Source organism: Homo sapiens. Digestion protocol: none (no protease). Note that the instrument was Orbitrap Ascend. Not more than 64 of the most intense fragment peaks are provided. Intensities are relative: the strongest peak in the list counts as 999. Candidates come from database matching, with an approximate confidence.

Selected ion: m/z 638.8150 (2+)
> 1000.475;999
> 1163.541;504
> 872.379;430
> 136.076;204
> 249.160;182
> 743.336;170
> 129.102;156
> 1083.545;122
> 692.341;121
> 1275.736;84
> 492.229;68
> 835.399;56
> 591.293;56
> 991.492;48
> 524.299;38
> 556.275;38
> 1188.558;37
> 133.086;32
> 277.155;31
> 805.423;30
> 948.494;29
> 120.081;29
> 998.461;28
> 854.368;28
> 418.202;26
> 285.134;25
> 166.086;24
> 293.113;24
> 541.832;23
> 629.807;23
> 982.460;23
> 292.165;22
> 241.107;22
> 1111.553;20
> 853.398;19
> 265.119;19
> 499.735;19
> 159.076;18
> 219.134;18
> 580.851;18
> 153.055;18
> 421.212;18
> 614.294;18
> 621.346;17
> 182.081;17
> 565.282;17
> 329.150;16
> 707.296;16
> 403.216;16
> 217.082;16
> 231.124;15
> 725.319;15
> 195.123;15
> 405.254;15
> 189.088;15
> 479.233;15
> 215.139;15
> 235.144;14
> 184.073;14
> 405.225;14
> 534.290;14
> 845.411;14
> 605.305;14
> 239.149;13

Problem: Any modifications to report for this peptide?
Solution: Modifications to report: none.

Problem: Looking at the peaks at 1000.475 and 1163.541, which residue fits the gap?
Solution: Subtraction gives 163.066, which matches the residue mass of tyrosine (Y) (163.063).

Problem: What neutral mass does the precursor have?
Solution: 1275.615 Da, the result of (m/z minus 1.00728) times 2.

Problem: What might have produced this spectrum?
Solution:
1) IYKEEREYF (0.99)

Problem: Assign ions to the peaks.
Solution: {"120.081": "Imm-F", "136.076": "Imm-Y", "166.086": "y1", "249.160": "a2", "265.119": "int EY-CO", "277.155": "b2", "292.165": "int YK", "293.113": "int EY", "329.150": "y2", "405.254": "b3", "421.212": "int YKE", "492.229": "y7-NH3++", "534.290": "b4", "556.275": "b8++", "614.294": "y4", "629.807": "parent-H2O++", "725.319": "y5-H2O", "743.336": "y5", "854.368": "y6-H2O", "872.379": "y6", "982.460": "y7-H2O", "1000.475": "y7", "1083.545": "a8", "1111.553": "b8", "1163.541": "y8"}